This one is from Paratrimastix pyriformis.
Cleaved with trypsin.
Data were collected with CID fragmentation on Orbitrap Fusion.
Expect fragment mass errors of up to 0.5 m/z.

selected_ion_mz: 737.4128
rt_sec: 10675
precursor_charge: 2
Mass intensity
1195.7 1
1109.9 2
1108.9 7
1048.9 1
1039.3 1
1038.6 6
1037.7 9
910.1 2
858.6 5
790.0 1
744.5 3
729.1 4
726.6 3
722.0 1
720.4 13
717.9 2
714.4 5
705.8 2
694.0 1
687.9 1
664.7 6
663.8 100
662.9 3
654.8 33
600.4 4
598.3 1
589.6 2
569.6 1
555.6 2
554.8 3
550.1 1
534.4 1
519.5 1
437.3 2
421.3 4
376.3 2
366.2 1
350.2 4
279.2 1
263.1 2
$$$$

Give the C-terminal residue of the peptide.
Leucine or isoleucine (L/I).

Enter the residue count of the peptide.
12 amino acid residues.

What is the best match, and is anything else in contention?
(tmt)-ADAINPLIASM(ox)L, 0.99

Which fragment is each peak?
437.3	y4
600.4	b4
663.8	y6
664.7	y6 iso1
714.4	b5
1037.7	b8
1038.6	b8 iso1
1108.9	b9
1109.9	b9 iso1

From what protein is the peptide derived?
60S ribosomal protein L7 (PAPYR_6524, A0ABQ8UI34), residues 237 to 248.

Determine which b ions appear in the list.
b4, b5, b8 and b9.

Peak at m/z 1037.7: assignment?
The peak at m/z 1037.7 is b8: the first 8 residues (ADAINPLI), charge 1+.

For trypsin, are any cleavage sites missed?
No.